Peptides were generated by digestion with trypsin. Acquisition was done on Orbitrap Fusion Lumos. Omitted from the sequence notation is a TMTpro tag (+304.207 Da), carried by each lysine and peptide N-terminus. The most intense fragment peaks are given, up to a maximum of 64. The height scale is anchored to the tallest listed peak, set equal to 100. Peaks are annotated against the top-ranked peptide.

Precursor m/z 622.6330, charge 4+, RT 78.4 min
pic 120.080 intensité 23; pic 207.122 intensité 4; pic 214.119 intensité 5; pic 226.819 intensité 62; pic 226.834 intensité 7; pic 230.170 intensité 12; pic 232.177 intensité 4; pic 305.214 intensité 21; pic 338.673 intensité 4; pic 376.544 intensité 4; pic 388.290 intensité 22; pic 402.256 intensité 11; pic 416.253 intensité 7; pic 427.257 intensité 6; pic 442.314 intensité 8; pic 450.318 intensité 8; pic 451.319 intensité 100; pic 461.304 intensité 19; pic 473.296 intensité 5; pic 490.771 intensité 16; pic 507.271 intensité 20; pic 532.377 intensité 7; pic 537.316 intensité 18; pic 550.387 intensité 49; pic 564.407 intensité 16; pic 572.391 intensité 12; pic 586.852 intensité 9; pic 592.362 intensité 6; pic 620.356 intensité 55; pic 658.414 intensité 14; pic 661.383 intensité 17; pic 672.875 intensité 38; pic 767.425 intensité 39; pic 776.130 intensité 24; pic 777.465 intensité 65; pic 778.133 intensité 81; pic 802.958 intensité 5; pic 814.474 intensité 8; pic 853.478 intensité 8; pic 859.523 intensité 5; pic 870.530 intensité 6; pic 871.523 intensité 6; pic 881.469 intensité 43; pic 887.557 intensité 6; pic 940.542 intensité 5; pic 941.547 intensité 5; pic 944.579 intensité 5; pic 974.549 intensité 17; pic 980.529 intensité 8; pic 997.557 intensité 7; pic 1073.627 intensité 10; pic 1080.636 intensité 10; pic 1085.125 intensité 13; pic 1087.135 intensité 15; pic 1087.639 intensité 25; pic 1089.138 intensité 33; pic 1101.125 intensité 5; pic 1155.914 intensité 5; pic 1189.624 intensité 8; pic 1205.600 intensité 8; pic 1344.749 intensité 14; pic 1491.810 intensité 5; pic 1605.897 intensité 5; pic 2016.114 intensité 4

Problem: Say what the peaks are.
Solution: 451.32 = y1, 442.31 = y2++, 572.39 = y4++, 658.41 = y6++, 416.25 = b4++, 944.58 = b5, 1073.63 = b6, 537.32 = b6++, 586.85 = b7++, 1344.75 = b9, 672.88 = b9++, 1491.81 = b10, 802.96 = b11++, 814.47 = b4-NH3, 120.08 = immonium F, 305.21 = cleaved tag

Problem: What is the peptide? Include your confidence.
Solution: REQLLEVGDFLKK
Conf.: 0.99

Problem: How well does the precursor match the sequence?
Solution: Theory gives m/z 622.6333; the error is then -0.5 ppm.